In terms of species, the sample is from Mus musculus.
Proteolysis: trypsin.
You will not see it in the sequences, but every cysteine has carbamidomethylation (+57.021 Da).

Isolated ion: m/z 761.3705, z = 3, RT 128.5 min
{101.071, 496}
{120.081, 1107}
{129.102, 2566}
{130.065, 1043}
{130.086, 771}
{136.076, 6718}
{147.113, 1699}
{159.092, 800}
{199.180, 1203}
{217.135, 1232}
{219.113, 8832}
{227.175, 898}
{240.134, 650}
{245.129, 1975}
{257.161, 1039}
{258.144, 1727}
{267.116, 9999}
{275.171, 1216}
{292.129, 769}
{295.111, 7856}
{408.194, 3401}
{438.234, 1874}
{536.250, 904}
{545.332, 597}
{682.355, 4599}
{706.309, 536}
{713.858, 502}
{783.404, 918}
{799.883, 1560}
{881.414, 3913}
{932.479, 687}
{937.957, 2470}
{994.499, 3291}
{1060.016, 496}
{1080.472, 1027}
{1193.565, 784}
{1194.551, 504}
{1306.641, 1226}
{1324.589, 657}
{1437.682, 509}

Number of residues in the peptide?
A total of 18 residues.

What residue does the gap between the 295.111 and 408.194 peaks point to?
It works out to 113.083, which fits leucine or isoleucine (L/I) (residue mass 113.084).

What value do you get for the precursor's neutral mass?
Applying (m/z − 1.00728) × 3 yields 2281.090 Da.

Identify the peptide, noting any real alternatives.
YMLLYGDRVDSWTPFYQK, 0.99

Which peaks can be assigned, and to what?
101.07 is Q immonium, 120.08 is F immonium, 129.10 is y1-H2O, 130.09 is y1-NH3, 136.08 is Y immonium, 147.11 is y1, 159.09 is W immonium, 199.18 is internal-LL-CO, 217.14 is internal-PF-CO, 227.18 is internal-LL, 245.13 is internal-PF, 257.16 is y2-H2O, 258.14 is y2-NH3, 267.12 is a2, 275.17 is y2, 292.13 is internal-YQ, 295.11 is b2, 408.19 is b3, 438.23 is y3, 536.25 is internal-PFYQ, 682.36 is y5, 713.86 is y11 2+, 783.40 is y6, 799.88 is y13 2+, 881.41 is y14 2+, 937.96 is y15 2+, 994.50 is y16 2+, 1060.02 is y17 2+

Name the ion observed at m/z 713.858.
The ion y11 2+ gives the peak at m/z 713.858; it corresponds to the last 11 residues (RVDSWTPFYQK), charge 2+.

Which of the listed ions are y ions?
y1, y2, y3, y5, y6, y11, y13, y14, y15, y16 and y17.